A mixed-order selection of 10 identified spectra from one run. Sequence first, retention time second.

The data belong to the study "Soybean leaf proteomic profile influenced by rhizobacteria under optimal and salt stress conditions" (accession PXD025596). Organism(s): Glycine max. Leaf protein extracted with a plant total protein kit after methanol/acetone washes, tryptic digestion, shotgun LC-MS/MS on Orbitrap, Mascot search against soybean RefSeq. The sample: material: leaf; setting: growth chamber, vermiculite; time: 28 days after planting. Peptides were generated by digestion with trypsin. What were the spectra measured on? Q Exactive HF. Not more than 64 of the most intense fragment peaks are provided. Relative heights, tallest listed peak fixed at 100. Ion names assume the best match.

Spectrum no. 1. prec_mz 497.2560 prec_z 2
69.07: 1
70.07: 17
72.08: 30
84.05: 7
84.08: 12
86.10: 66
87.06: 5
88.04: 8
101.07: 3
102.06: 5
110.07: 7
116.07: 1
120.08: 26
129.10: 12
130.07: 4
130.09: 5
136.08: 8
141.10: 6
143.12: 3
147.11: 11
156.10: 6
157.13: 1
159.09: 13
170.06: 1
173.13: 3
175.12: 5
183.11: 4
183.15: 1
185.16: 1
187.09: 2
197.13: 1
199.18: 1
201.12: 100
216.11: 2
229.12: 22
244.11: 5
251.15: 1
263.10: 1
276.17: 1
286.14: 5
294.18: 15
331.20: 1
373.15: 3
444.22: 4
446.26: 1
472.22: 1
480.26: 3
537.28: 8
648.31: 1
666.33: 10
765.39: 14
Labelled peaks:
y1+ +K: 147.11
y2+ +F: 294.18
y3+ +W: 480.26
y4+ +G: 537.28
y5+ +E: 666.33
y6+ +V: 765.39
b2+ +DI: 229.12
y1-H2O+: 129.10
y1-NH3+: 130.09
y2-H2O+: 276.17
y5-H2O+: 648.31
a1+: 88.04
a2+: 201.12
int. GW-CO: 216.11
int. GW: 244.11
int. VEG: 286.14
int. EGW: 373.15
int. VEGW: 472.22
imm V: 72.08
imm E-H2O: 84.05
imm K-NH3: 84.08
imm L/I: 86.10
imm E: 102.06
imm F: 120.08
imm W: 159.09
Peptide call: DIVEGWFK, probability 0.99
tR = 102.7 min

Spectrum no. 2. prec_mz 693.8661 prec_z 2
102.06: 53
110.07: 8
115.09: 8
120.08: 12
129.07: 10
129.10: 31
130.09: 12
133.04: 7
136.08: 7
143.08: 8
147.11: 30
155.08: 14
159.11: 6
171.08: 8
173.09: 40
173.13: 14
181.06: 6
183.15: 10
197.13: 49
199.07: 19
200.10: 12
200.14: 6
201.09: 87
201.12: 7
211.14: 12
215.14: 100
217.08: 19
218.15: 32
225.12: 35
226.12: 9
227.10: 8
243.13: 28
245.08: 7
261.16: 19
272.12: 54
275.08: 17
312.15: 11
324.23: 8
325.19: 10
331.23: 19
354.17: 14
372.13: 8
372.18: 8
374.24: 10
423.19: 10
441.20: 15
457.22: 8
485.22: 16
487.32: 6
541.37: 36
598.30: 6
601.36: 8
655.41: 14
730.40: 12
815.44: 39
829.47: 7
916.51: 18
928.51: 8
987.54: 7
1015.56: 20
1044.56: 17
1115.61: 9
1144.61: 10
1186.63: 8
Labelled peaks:
y1+ +K: 147.11
y2+ +N: 261.16
y3+ +L: 374.24
y4+ +L: 487.32
y5+ +N: 601.36
y6+ +E: 730.40
y7+ +V: 829.47
y8+ +S: 916.51
y9+ +A: 987.54
y10+ +G: 1044.56
y11+ +A: 1115.61
y12+ +A: 1186.63
b2+ +AE: 201.09
b3+ +A: 272.12
y1-H2O+: 129.10
y1-NH3+: 130.09
a2+: 173.09
int. AAG: 200.10
imm E: 102.06
Peptide call: AEAAGASVENLLNK, probability 0.99
Likely also present: ELESIC[+57.0215]NPIIAK [z=2] - y2+ 218.15, b2+ 243.13, y3+ 331.23, y5+ 541.37, y6+ 655.41, y7+ 815.44, y9+ 1015.56, y10+ 1144.61
tR = 87.5 min

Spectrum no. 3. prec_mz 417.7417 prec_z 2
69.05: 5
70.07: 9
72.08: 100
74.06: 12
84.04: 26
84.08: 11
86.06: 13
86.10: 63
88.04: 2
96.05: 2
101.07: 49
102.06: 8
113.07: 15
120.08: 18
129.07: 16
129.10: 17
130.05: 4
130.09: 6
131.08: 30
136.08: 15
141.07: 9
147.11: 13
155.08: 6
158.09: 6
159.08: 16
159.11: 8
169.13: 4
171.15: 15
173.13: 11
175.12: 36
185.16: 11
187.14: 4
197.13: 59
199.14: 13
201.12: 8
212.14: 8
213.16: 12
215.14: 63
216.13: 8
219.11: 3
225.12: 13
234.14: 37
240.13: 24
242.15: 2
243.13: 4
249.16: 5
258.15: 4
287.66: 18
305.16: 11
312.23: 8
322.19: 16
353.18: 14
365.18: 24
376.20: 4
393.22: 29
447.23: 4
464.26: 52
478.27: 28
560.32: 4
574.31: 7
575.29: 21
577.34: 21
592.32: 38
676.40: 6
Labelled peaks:
y1+ +K: 147.11
y2+ +S: 234.14
y3+ +M: 365.18
y4+ +L: 478.27
y5+ +V: 577.34
y6+ +V: 676.40
b2+ +GT: 159.08
b3+ +V: 258.15
y1-H2O+: 129.10
y1-NH3+: 130.09
y2-H2O+: 216.13
b2-H2O+: 141.07
b3-H2O+: 240.13
a2+: 131.08
int. VVL: 312.23
imm V: 72.08
imm T: 74.06
imm K-NH3: 84.08
imm L/I: 86.10
Peptide call: GTVVLMSK, probability 0.99
tR = 55.8 min

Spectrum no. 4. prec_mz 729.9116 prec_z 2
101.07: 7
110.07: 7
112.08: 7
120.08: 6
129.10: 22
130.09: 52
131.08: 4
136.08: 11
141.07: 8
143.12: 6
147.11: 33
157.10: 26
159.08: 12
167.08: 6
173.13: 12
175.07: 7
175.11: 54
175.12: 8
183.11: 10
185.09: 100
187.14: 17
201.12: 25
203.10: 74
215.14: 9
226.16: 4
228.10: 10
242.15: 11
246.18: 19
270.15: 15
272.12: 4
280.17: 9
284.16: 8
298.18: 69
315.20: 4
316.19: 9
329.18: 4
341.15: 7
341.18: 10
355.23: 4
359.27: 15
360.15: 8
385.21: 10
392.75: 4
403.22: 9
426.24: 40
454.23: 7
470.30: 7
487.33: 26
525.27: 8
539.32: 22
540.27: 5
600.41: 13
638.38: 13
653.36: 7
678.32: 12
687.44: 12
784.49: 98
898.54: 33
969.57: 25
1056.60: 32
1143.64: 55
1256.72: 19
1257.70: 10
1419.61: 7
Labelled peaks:
y1+ +K: 147.11
y2+ +V: 246.18
y3+ +I: 359.27
y4+ +Q: 487.33
y5+ +L: 600.41
y6+ +S: 687.44
y7+ +P: 784.49
y7++: 392.75
y9+ +AN: 969.57
y10+ +S: 1056.60
y11+ +S: 1143.64
y12+ +L: 1256.72
b2+ +TT: 203.10
b3+ +L: 316.19
b4+ +S: 403.22
y1-H2O+: 129.10
y1-NH3+: 130.09
y4-NH3+: 470.30
b2-H2O+: 185.09
b3-H2O+: 298.18
b4-H2O+: 385.21
a2+: 175.11
int. SA-CO: 131.08
int. SA-H2O: 141.07
int. SA: 159.08
int. LS-CO: 173.13
int. SS: 175.07
int. LS-H2O: 183.11
int. TL-CO: 187.14
int. LS: 201.12
int. TL: 215.14
int. LQ: 242.15
int. SLQ: 329.18
int. LQI: 355.23
int. SSAN: 360.15
int. PSLQ: 426.24
int. PSLQI: 539.32
int. PSLQIV: 638.38
imm Q: 101.07
Peptide call: TTLSSANPSLQIVK, probability 0.99
tR = 82.3 min

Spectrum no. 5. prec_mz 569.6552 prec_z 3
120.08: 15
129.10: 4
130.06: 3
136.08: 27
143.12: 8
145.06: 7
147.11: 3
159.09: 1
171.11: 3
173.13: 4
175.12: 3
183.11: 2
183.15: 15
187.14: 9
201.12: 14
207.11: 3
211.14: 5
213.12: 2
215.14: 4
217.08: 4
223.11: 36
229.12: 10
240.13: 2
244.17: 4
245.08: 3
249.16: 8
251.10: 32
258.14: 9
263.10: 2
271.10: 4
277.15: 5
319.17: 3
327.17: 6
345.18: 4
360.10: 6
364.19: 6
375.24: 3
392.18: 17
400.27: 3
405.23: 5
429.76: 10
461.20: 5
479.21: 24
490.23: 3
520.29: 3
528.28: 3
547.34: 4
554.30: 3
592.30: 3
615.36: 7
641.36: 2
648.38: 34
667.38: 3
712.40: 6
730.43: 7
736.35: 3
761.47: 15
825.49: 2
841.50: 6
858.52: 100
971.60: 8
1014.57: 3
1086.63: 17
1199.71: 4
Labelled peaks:
y1+ +K: 147.11
y2+ +P: 244.17
y3+ +R: 400.27
y4+ +F: 547.34
y5+ +T: 648.38
y6+ +I: 761.47
y7+ +P: 858.52
y7++: 429.76
y8+ +I: 971.60
y9+ +D: 1086.63
y10+ +I: 1199.71
b2+ +SG: 145.06
b3+ +I: 258.14
b4+ +S: 345.18
b7+ +YID: 736.35
y1-H2O+: 129.10
y7-NH3+: 841.50
b3-H2O+: 240.13
b4-H2O+: 327.17
b5-H2O+: 490.23
int. GI-CO: 143.12
int. GI: 171.11
int. IS-CO: 173.13
int. IS-H2O: 183.11
int. IP-CO: 183.15
int. IT-CO: 187.14
int. IS: 201.12
int. IP: 211.14
int. IT: 215.14
int. SY-CO: 223.11
int. ID: 229.12
int. YI-CO: 249.16
int. SY: 251.10
int. YI: 277.15
int. ISY: 364.19
int. YID: 392.18
int. TFR: 405.23
int. SYID: 479.21
int. PITFR: 615.36
imm F: 120.08
imm Y: 136.08
Peptide call: SGISYIDIPITFRPK, probability 0.99
tR = 109.3 min

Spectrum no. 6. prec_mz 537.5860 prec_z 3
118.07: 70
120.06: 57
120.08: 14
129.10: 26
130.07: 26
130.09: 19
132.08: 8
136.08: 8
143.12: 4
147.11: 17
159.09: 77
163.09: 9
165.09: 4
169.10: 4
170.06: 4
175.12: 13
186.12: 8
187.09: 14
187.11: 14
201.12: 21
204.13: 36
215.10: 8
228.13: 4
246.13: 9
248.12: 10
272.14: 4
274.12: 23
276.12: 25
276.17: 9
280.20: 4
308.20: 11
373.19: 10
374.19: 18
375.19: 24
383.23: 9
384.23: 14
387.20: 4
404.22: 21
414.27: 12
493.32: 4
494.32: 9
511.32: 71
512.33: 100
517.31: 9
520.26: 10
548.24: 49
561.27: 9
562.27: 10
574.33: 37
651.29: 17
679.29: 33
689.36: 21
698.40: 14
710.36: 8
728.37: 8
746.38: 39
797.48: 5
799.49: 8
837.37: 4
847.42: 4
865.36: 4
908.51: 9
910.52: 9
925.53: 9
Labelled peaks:
y1+ +R: 175.12
y2+ +T: 276.17
y3+ +Q: 404.22
y4+ +L: 517.31
y5+ +G: 574.33
y6+ +D: 689.36
y7+ +G: 746.38
b2+ +DR: 272.14
b4+ +FE: 548.24
b5+ +M: 679.29
b6+ +W: 865.36
y3-NH3+: 387.20
y7-H2O+: 728.37
a4+: 520.26
a5+: 651.29
a6+: 837.37
imm F: 120.08
imm W: 159.09
Peptide call: DRFEMWGDGLQTR, probability 0.99
tR = 93.2 min

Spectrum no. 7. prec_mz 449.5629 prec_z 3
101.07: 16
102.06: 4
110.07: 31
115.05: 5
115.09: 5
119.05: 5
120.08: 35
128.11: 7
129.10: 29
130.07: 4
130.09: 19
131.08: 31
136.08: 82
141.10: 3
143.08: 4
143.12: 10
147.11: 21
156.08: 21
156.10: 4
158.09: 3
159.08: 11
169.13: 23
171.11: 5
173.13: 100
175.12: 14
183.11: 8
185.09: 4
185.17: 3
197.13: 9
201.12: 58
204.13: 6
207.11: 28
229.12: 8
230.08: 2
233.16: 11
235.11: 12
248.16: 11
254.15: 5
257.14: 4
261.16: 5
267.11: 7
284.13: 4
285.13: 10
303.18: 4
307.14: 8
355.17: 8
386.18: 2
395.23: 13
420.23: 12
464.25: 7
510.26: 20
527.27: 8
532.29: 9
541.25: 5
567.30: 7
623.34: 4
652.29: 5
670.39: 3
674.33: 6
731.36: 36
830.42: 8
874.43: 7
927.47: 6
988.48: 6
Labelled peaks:
y1+ +K: 147.11
y2+ +T: 248.16
y3+ +F: 395.23
y4+ +H: 532.29
y7+ +DQV: 874.43
y8+ +N: 988.48
b2+ +SI: 201.12
y1-H2O+: 129.10
y1-NH3+: 130.09
b2-H2O+: 183.11
b10-H2O++: 541.25
a2+: 173.13
int. HFT: 386.18
imm Q: 101.07
imm H: 110.07
imm F: 120.08
Peptide call: SISANDQVHFTK, probability 0.99
tR = 58.9 min

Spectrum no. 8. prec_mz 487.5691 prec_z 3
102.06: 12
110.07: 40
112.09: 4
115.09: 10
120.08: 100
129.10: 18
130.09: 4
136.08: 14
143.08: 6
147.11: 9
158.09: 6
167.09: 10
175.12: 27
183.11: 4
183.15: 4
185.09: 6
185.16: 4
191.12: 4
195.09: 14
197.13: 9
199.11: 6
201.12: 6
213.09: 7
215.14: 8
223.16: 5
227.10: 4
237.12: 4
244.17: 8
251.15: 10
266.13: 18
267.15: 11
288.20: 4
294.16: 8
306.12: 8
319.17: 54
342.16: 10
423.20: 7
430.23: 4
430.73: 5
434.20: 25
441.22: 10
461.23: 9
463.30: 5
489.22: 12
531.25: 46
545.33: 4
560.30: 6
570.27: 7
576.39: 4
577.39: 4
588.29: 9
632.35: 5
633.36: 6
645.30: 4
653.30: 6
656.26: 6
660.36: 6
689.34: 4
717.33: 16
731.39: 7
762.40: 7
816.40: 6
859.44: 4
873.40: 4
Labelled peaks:
y1+ +R: 175.12
y3+ +GS: 319.17
y4+ +D: 434.20
y5+ +P: 531.25
y5++: 266.13
y6+ +N: 645.30
b4+: 489.22
b5+ +V: 588.29
b6+ +E: 717.33
b7+ +V: 816.40
y1-NH3+: 158.09
a2+: 267.15
a4+: 461.23
a5+: 560.30
a6+: 689.34
int. GH-CO: 167.09
int. PD-CO: 185.09
int. GH: 195.09
int. PD: 213.09
int. GHV: 294.16
int. FGH: 342.16
int. GHVE: 423.20
int. FGHV: 441.22
imm E: 102.06
imm H: 110.07
imm R-NH3: 112.09
imm F: 120.08
Peptide call: FFGHVEVNPDGSR, probability 0.99
tR = 70.4 min

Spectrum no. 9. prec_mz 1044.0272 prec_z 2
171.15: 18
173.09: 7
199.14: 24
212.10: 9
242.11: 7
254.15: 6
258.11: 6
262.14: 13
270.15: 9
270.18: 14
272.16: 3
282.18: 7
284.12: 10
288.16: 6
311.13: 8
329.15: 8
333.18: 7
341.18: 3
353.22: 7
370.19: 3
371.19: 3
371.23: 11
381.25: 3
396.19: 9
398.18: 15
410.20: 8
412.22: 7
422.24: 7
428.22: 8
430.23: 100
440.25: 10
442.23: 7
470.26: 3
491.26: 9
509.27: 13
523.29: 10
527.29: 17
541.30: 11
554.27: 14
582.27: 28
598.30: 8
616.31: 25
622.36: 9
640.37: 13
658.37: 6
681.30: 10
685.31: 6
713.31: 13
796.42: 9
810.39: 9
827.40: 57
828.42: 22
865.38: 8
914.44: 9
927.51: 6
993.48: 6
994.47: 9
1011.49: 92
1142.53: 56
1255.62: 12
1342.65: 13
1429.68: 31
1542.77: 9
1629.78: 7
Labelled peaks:
y2+ +DK: 262.14
y3+ +A: 333.18
y4+ +P: 430.23
y5+ +W: 616.31
y7+ +PN: 827.40
y8+ +S: 914.44
y9+ +P: 1011.49
y10+ +M: 1142.53
y11+ +I: 1255.62
y12+ +S: 1342.65
y13+ +S: 1429.68
y14+ +I: 1542.77
y15+ +S: 1629.78
b2+ +VV: 199.14
b3+ +A: 270.18
b4+ +T: 371.23
b7+ +SSI: 658.37
y4-H2O+: 412.22
y5-H2O+: 598.30
y7-NH3+: 810.39
y9-H2O+: 993.48
y9-NH3+: 994.47
b4-H2O+: 353.22
b5-H2O+: 440.25
b6-H2O+: 527.29
b7-H2O+: 640.37
b10-H2O+: 927.51
a2+: 171.15
int. AT: 173.09
int. PN: 212.10
int. VAT-H2O: 254.15
int. SSI-H2O: 270.15
int. VAT: 272.16
int. PAD: 284.12
int. SSI: 288.16
int. PSPN: 396.19
int. PNW: 398.18
int. PSPNW: 582.27
int. PNWPAD: 681.30
Peptide call: VVATSSISSIMPSPNWPADK, probability 0.99
tR = 107.3 min

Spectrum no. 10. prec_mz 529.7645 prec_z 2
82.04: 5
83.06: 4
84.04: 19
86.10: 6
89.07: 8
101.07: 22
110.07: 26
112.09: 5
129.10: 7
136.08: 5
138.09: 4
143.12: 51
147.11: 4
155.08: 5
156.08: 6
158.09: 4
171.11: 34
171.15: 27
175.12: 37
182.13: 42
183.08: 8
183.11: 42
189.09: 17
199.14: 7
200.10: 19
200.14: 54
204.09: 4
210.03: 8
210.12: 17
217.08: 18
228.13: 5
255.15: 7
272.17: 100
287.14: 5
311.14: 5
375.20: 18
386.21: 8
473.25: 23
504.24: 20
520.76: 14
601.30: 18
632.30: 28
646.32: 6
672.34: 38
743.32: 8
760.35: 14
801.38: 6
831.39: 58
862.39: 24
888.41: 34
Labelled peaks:
y1+ +R: 175.12
y2+ +P: 272.17
y4+ +GG: 386.21
y5+ +S: 473.25
y6+ +Q: 601.30
y7+ +A: 672.34
y8+ +E: 801.38
y9+ +S: 888.41
b2+ +VA: 171.11
y1-NH3+: 158.09
y2-NH3+: 255.15
a2+: 143.12
p-H2O++: 520.76
int. AQS: 287.14
imm E-H2O: 84.04
imm Q: 101.07
imm R-NH3: 112.09
Peptide call: VASEAQSGGPR, probability 0.99
Likely also present: QVAQQEAER [z=2] - b2+ 228.13, y3+ 375.20, y4+ 504.24, y5+ 632.30, y6+ 760.35, y7+ 831.39
tR = 31.2 min